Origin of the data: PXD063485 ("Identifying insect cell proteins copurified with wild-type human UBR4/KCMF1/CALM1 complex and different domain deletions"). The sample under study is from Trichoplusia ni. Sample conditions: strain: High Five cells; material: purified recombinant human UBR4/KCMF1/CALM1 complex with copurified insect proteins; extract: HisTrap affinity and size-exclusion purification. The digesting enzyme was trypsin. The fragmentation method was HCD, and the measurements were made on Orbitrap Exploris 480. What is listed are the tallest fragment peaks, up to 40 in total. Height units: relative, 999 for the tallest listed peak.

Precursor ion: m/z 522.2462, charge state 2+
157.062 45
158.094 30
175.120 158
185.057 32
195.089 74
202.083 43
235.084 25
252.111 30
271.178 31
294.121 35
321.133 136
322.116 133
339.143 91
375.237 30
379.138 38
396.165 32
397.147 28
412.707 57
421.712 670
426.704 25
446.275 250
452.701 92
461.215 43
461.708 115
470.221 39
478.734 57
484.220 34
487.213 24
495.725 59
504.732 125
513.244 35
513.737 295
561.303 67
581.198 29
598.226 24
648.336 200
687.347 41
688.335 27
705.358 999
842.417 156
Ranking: {"SNHGSDASLR": "99%"}
Mods: none; Elemental formula: C40H66N16O17; Calculated mass: 1042.4792 Da; Mass error: -1.3 ppm; Bond coverage: 8 of 9; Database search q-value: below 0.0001; Neutral mass: 1042.478 Da; Order taken from the database: S8-L9
Explained peaks: y1-NH3 = 158.094 | y1 = 175.120 | b2-NH3 = 185.057 | HG internal = 195.089 | b2 = 202.083 | NH internal = 252.111 | y2-NH3 = 271.178 | b3-H2O = 321.133 | b3-NH3 = 322.116 | b3 = 339.143 | y3 = 375.237 | b4-NH3 = 379.138 | b4 = 396.165 | HGSD internal = 397.147 | y8-H2O 2+ = 412.707 | y8 2+ = 421.712 | y4 = 446.275 | y9-NH3 2+ = 470.221 | y9 2+ = 478.734 | p-H2O 2+ = 513.244 | p-NH3 2+ = 513.737 | y5 = 561.303 | b6-NH3 = 581.198 | b6 = 598.226 | y6 = 648.336 | y7-H2O = 687.347 | y7-NH3 = 688.335 | y7 = 705.358 | y8 = 842.417